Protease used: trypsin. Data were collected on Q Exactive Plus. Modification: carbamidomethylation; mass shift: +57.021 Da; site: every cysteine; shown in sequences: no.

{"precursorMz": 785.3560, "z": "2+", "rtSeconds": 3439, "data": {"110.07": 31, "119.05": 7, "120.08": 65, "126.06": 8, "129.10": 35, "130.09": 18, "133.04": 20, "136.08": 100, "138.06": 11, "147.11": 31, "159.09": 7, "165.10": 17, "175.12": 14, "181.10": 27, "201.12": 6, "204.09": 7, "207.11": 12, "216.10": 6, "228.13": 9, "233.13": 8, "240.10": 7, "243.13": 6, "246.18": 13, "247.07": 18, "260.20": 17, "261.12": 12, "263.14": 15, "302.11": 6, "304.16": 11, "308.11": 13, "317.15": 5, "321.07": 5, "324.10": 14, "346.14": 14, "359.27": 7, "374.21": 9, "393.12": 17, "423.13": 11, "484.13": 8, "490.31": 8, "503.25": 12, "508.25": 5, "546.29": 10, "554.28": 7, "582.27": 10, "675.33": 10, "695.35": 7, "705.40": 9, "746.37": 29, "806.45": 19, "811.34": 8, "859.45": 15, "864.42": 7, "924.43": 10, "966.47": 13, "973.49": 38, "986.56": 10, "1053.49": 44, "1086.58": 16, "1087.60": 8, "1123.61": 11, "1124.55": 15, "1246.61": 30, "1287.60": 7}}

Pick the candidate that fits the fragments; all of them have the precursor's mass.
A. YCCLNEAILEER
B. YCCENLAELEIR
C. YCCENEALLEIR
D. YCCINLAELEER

YCCINLAELEER, candidate D. The counts of b and y ions that match are 9 for A, 5 for B, 5 for C and 11 for D.

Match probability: 0.99
Explained peaks: {"175.12": "y1", "304.16": "y2", "546.29": "y4", "675.33": "y5", "746.37": "y6", "859.45": "y7", "973.49": "y8", "1086.58": "y9", "1246.61": "y10", "324.10": "b2", "484.13": "b3", "133.04": "imm. C(cam)", "136.08": "imm. Y"}